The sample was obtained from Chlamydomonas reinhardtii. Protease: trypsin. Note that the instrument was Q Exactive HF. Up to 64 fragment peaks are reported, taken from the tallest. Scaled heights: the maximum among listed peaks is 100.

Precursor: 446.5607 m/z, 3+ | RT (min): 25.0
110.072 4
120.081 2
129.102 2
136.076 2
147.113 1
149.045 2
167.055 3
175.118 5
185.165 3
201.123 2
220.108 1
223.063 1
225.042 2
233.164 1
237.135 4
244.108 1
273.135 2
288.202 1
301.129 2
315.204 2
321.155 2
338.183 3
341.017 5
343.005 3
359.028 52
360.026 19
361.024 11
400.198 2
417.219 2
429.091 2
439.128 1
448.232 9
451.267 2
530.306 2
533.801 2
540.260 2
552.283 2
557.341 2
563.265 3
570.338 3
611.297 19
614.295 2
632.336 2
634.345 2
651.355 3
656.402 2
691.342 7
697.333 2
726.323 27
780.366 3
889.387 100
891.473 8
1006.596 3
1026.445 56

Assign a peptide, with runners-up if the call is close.
IVVHYDC[+57.0215]LYR, 0.99

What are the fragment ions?
y1 (175.12) | y2 (338.18) | y3 (451.27) | y4 (611.30) | y5 (726.32) | y6 (889.39) | y7 (1026.45) | y8^2 (563.27) | y2-NH3 (321.16) | a2 (185.17) | int. VH (237.14) | int. HY-CO (273.14) | int. HY (301.13) | int. VHY (400.20) | int. YDC[+57.0215] (439.13) | Imm-H (110.07) | Imm-Y (136.08)